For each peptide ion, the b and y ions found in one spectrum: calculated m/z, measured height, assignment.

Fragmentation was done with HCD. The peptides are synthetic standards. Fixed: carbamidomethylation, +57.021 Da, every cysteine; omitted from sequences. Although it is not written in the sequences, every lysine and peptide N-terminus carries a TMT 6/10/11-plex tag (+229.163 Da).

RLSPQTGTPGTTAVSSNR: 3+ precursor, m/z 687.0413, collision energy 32
- 175.119 -- 11 <y1>
- 193.639 -- 2 <b1++>
- 289.162 -- 3 <y2>
- 293.697 -- 6 <b3++>
- 376.194 -- 5 <y3>
- 386.271 -- 2 <b1>
- 406.253 -- 14 <b5++>
- 456.777 -- 11 <b6++>
- 463.226 -- 16 <y4>
- 485.288 -- 29 <b7++>
- 495.254 -- 50 <y10++>
- 535.811 -- 75 <b8++>
- 545.778 -- 5 <y11++>
- 562.294 -- 20 <y5>
- 584.338 -- 2 <b9++>
- 586.387 -- 3 <b3>
- 612.849 -- 10 <b10++>
- 633.331 -- 24 <y6>
- 663.372 -- 8 <b11++>
- 713.896 -- 9 <b12++>
- 734.379 -- 23 <y7>
- 737.368 -- 2 <y15++>
- 749.415 -- 13 <b13++>
- 798.949 -- 8 <b14++>
- 811.499 -- 7 <b5>
- 835.427 -- 14 <y8>
- 842.465 -- 3 <b15++>
- 892.448 -- 28 <y9>
- 912.546 -- 3 <b6>
- 943.003 -- 5 <b17++>
- 969.568 -- 9 <b7>
- 989.501 -- 100 <y10>
- 1070.616 -- 29 <b8>
- 1090.549 -- 6 <y11>
- 1147.570 -- 10 <y12>
- 1248.618 -- 6 <y13>
- 1473.729 -- 3 <y15>

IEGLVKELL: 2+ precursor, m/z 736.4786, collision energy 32
- 343.254 -- 43 <b1>
- 472.297 -- 42 <b2>
- 529.318 -- 8 <b3>
- 549.868 -- 27 <b6++>
- 614.389 -- 80 <b7++>
- 642.402 -- 19 <b4>
- 670.931 -- 100 <b8++>
- 731.486 -- 24 <y4>
- 741.471 -- 21 <b5>
- 830.555 -- 15 <y5>
- 943.639 -- 6 <y6>
- 1000.660 -- 26 <y7>
- 1129.703 -- 32 <y8>

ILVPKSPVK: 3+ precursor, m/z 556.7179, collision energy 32
- 343.254 -- 13 <b1>
- 376.276 -- 6 <y1>
- 456.338 -- 12 <b2>
- 505.362 -- 9 <b5++>
- 548.878 -- 14 <b6++>
- 555.407 -- 20 <b3>
- 557.373 -- 100 <y6++>
- 572.397 -- 11 <y3>
- 606.908 -- 12 <y7++>
- 646.939 -- 5 <b8++>
- 659.429 -- 6 <y4>
- 663.450 -- 22 <y8++>
- 1113.740 -- 5 <y6>

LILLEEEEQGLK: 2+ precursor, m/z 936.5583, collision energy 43
- 343.254 -- 100 <b1>
- 376.276 -- 38 <y1>
- 456.338 -- 69 <b2>
- 489.360 -- 9 <y2>
- 546.381 -- 21 <y3>
- 569.422 -- 44 <b3>
- 674.440 -- 8 <y4>
- 682.506 -- 16 <b4>
- 803.482 -- 5 <y5>
- 811.549 -- 13 <b5>
- 932.525 -- 4 <y6>
- 940.592 -- 7 <b6>
- 1061.568 -- 3 <y7>
- 1069.634 -- 5 <b7>
- 1190.610 -- 3 <y8>
- 1198.677 -- 3 <b8>
- 1303.694 -- 3 <y9>
- 1383.757 -- 1 <b10>
- 1416.778 -- 2 <y10>

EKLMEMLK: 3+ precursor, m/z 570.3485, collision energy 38
- 358.739 -- 34 <b2++>
- 359.213 -- 19 <b1>
- 376.276 -- 71 <y1>
- 415.281 -- 55 <b3++>
- 480.801 -- 53 <b4++>
- 489.360 -- 45 <y2>
- 545.323 -- 100 <b5++>
- 610.843 -- 56 <b6++>
- 620.400 -- 42 <y3>
- 667.385 -- 24 <b7++>
- 675.916 -- 31 <y7++>
- 716.471 -- 5 <b2>
- 749.443 -- 33 <y4>
- 829.555 -- 3 <b3>
- 880.483 -- 20 <y5>
- 960.595 -- 4 <b4>
- 993.567 -- 11 <y6>
- 1089.638 -- 10 <b5>
- 1220.678 -- 8 <b6>
- 1333.762 -- 3 <b7>

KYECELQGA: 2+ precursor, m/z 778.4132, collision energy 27
- 275.135 -- 7 <y3>
- 388.219 -- 2 <y4>
- 520.286 -- 3 <b4++>
- 584.807 -- 38 <b5++>
- 587.428 -- 4 <b1>
- 641.349 -- 46 <b6++>
- 705.379 -- 100 <b7++>
- 733.889 -- 26 <b8++>
- 750.491 -- 1 <b2>
- 879.534 -- 2 <b3>
- 1168.607 -- 4 <b5>
- 1281.691 -- 5 <b6>

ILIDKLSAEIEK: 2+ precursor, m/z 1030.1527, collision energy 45
- 343.254 -- 100 <b1>
- 376.276 -- 49 <y1>
- 456.338 -- 69 <b2>
- 505.318 -- 19 <y2>
- 569.422 -- 19 <b3>
- 684.449 -- 49 <b4>
- 688.432 -- 6 <y8++>
- 747.445 -- 9 <y4>
- 818.482 -- 7 <y5>
- 905.514 -- 7 <y6>
- 1018.598 -- 9 <y7>
- 1041.707 -- 14 <b5>
- 1154.791 -- 8 <b6>
- 1241.823 -- 7 <b7>